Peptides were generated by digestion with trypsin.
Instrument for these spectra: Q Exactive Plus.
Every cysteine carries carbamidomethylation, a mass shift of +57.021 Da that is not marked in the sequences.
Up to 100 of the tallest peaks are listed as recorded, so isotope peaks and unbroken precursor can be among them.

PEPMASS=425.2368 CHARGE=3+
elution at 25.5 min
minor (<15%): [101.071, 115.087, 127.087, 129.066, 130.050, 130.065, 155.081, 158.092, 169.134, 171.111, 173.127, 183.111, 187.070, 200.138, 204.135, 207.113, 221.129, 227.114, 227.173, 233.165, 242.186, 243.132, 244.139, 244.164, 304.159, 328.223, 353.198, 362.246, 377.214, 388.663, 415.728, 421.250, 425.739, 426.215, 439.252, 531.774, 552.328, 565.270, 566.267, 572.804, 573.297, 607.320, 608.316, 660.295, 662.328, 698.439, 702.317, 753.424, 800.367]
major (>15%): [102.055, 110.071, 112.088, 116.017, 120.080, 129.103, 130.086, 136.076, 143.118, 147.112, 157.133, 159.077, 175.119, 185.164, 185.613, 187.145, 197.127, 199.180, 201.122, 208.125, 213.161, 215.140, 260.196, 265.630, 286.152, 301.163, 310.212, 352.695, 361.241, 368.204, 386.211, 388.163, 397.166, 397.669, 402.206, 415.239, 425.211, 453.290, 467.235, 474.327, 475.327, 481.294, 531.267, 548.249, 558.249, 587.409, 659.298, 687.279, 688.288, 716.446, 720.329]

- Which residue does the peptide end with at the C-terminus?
  The residue is lysine (K).

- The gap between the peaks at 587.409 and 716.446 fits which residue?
  The gap comes to 129.037. The residue that fits is glutamate (E), residue mass 129.043.

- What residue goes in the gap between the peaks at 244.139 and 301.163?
  The gap amounts to 57.024; the matching residue is glycine (G) at residue mass 57.021.

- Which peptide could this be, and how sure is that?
  SRGPCEIITLK (0.99)

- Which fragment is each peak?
  102.055 -> imm. E; 112.088 -> imm. R-17; 129.103 -> y(1)-18; 130.086 -> y(1)-17; 147.112 -> y(1); 227.114 -> b(2)-17; 242.186 -> y(2)-18; 244.139 -> b(2); 260.196 -> y(2); 301.163 -> b(3); 310.212 -> int. IIT-18; 328.223 -> int. IIT; 361.241 -> y(3); 362.246 -> y(3) iso1; 474.327 -> y(4); 475.327 -> y(4) iso1; 558.249 -> b(5); 587.409 -> y(5); 687.279 -> b(6); 688.288 -> b(6) iso1; 698.439 -> y(6)-18; 716.446 -> y(6); 800.367 -> b(7)

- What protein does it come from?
  Protein TIC 56, chloroplastic (TIC56, Q7Y1W1), residues 248 to 258; it is shared, with other genes numbering 2.

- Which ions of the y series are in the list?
  y1, y2, y3, y4, y5 and y6.

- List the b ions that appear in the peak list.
  b2, b3, b5, b6 and b7.